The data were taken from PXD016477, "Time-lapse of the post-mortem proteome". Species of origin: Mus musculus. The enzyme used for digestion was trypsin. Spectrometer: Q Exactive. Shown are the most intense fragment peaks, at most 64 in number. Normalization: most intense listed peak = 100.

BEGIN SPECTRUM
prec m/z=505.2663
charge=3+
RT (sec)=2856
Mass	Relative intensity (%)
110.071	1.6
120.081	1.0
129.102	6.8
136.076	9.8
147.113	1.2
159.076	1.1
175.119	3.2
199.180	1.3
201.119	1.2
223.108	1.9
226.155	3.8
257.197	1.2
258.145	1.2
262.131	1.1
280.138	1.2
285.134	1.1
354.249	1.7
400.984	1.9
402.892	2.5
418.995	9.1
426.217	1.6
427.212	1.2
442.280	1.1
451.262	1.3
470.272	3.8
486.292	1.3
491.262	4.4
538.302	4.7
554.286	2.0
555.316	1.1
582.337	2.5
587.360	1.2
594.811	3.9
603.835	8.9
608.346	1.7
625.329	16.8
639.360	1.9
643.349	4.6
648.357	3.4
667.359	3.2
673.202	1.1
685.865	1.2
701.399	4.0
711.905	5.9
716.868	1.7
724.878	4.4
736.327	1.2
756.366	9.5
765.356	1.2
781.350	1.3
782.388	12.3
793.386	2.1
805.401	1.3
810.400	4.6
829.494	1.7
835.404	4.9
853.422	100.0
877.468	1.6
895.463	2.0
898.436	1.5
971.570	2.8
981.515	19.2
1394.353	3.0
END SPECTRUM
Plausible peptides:
1. GSYPKKPMSSYLR 0.99
Modifications: none
Formula: C68H108N18O19S
Calculated mass: 1512.7759 Da
Intensity explained: 64%
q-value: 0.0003
From protein: Transcription factor A, mitochondrial (Tfam, P40630)
Organism: Mus musculus
Measured neutral mass: 1512.777 Da
Specificity: one end was not made by the enzyme
Peak annotations:
- immonium Y, 136.076
- y1+, 175.119
- internal PK, 226.155
- internal KK, 257.197
- internal PKK, 354.249
- y10+++, 402.892
- y7++, 427.212
- y3+, 451.262
- y8++, 491.262
- y4+, 538.302
- y9++, 555.316
- internal PKKPM, 582.337
- y10++, 603.835
- y5+, 625.329
- b6-H2O+, 643.349
- y6+, 756.366
- y7-H2O+, 835.404
- y7+, 853.422
- y8+, 981.515